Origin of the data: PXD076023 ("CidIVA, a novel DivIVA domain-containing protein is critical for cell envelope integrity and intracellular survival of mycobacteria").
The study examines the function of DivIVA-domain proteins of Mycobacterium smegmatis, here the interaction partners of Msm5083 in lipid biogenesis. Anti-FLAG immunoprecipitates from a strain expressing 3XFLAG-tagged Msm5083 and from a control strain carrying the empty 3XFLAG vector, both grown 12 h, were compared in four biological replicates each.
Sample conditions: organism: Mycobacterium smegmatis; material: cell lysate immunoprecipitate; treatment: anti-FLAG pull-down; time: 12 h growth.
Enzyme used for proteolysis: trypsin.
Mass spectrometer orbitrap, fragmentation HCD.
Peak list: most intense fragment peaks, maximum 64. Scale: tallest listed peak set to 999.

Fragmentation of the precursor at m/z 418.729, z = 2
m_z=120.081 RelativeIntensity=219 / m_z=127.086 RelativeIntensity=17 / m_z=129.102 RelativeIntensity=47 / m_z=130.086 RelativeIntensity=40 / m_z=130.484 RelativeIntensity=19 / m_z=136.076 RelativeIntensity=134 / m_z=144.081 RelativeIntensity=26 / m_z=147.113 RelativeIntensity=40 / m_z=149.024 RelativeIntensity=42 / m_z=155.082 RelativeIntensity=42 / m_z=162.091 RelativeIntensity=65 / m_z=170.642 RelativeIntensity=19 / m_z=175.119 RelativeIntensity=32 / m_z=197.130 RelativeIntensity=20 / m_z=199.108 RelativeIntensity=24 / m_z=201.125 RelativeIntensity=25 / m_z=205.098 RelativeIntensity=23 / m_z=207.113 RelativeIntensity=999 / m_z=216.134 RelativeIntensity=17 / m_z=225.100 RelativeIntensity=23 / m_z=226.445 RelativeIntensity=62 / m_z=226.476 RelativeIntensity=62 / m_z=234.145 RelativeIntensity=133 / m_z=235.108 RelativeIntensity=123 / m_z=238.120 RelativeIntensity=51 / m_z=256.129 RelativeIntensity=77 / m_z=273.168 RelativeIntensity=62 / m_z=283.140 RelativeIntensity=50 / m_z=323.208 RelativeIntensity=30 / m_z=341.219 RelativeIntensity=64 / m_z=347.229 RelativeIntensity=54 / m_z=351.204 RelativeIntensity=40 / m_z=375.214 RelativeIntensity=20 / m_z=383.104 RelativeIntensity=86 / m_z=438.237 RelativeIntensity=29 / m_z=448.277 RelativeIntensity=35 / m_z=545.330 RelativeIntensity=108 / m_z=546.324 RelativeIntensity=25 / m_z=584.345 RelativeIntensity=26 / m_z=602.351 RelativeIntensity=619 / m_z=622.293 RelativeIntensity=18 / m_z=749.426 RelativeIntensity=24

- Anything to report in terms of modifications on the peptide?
  The answer is no.

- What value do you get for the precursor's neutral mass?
  Multiplying (m/z − 1.00728) by 2 gives a neutral mass of 835.443 Da.

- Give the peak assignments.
  147.113 (y1), 234.145 (y2), 347.229 (y3), 448.277 (y4), 545.330 (y5), 273.168 (y5++), 602.351 (y6), 749.426 (y7), 375.214 (y7++), 235.108 (b2), 129.102 (y1-H2O), 130.086 (y1-NH3), 216.134 (y2-H2O), 584.345 (y6-H2O), 207.113 (a2), 127.086 (internal GP-CO), 155.082 (internal GP), 199.108 (internal PT), 201.125 (internal IS), 205.098 (internal FG), 238.120 (internal GPT-H2O), 256.129 (internal GPT), 120.081 (imm(F))

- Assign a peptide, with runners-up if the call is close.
  SFGPTISK
Confidence in the match: very high, 99%

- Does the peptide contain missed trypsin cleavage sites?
  There are none.

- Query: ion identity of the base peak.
  The peak at m/z 207.113 is the ion a2, which here means the first 2 residues (SF), charge 1+, minus CO.

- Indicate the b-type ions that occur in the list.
  b2.

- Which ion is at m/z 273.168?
  Peak at m/z 273.168, assigned y5++: the last 5 residues (PTISK), charge 2+.